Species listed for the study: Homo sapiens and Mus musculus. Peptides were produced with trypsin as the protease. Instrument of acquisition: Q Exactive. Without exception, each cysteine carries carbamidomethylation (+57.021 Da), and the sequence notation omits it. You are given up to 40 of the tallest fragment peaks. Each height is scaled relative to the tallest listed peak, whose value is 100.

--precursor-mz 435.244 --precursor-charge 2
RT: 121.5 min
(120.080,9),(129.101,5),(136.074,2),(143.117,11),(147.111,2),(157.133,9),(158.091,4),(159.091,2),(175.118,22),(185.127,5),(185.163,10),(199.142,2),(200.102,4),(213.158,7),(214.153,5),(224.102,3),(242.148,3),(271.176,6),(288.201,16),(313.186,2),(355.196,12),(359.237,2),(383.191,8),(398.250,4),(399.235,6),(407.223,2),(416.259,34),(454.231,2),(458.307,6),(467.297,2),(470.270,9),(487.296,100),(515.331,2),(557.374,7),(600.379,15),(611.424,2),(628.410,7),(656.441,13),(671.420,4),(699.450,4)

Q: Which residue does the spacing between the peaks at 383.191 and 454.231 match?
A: The residue matching the gap of 71.040 is alanine (A), residue mass 71.037.

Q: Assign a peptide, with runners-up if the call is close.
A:
1. ADPVAQIR - 0.85
2. LQPDQLR - 0.10

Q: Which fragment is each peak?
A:
y1-NH3	158.091
y1	175.118
AQ internal	200.102
QI-CO internal	214.153
QI internal	242.148
y2-NH3	271.176
y2	288.201
AQI internal	313.186
a4	355.196
b4	383.191
y3-H2O	398.250
y3-NH3	399.235
y3	416.259
b5	454.231
y4-NH3	470.270
y4	487.296

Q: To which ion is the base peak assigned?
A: m/z 487.296: y4, the last 4 residues (AQIR), charge 1+.